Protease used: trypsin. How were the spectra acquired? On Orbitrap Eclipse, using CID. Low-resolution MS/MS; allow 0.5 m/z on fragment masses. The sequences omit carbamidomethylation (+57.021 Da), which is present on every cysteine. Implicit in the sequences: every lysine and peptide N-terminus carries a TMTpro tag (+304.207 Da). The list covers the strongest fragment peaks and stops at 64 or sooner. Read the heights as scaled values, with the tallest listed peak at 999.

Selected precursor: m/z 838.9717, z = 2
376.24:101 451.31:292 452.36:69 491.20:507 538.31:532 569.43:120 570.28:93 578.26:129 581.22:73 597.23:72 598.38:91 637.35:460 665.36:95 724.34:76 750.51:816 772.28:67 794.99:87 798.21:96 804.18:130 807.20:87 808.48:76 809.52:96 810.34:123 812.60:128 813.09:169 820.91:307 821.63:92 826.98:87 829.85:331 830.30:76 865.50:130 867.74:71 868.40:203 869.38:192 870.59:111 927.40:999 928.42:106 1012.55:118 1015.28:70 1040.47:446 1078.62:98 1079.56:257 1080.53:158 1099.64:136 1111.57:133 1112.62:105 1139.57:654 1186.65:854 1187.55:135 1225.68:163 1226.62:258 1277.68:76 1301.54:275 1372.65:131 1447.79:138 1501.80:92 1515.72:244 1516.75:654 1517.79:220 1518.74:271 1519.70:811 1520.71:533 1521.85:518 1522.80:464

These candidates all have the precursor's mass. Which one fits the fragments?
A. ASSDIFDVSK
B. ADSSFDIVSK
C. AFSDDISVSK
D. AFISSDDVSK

B - ADSSFDIVSK.

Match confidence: firm, 99%
Interpreted peaks:
927.40,b6+
1186.65,y8+
750.51,y4+
1139.57,b8+
538.31,y2+
491.20,b2+
637.35,y3+
1040.47,b7+
829.85,p-H2O++
451.31,y1+
1301.54,y9+
1226.62,b9+
1099.64,y7+
1187.55,y8+ 13C
1111.57,a8+
865.50,y5+
578.26,b3+
1012.55,y6+
928.42,b6+ 13C
376.24,b1+
665.36,b4+
452.36,y1+ 13C